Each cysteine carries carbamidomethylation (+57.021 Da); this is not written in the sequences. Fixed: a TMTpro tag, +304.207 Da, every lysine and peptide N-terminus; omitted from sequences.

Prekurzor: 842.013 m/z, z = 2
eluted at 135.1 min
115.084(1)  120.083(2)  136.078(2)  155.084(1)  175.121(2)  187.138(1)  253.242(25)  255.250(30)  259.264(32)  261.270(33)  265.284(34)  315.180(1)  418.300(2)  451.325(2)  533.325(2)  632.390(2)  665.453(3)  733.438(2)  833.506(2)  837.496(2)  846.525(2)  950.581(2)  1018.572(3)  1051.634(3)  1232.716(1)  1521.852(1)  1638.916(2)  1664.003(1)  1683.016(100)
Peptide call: LDVTLGDLTK
Probability correct: 90%
Chemical formula: C63[13C]14H133N13[15N]4O23
Calculated monoisotopic mass: 1682.0111 Da
Backbone bonds with an ion: 7 of 9
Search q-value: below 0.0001
Precursor neutral mass: 1682.011 Da
Stretches of unproven order: G6-D7, L8-T9
Ion assignments:
* 451.325 = y1
* 665.453 = y3
* 837.496 = y5
* 950.581 = y6
* 1051.634 = y7
* 418.300 = b1
* 533.325 = b2
* 632.390 = b3
* 733.438 = b4
* 846.525 = b5
* 1018.572 = b7
* 1232.716 = b9
* 833.506 = prec-NH3^2
* 1683.016 = prec

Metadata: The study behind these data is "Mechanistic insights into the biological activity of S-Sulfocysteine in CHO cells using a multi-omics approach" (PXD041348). The analysed material came from Cricetulus griseus. Experimental condition: run type: fraction series; strain: CHO-K1 GS; material: cells; extract: tryptic peptides, high pH reversed-phase fraction; fraction: fraction 3. Enzymatic digestion was performed using trypsin. Source instrument: timsTOF Pro.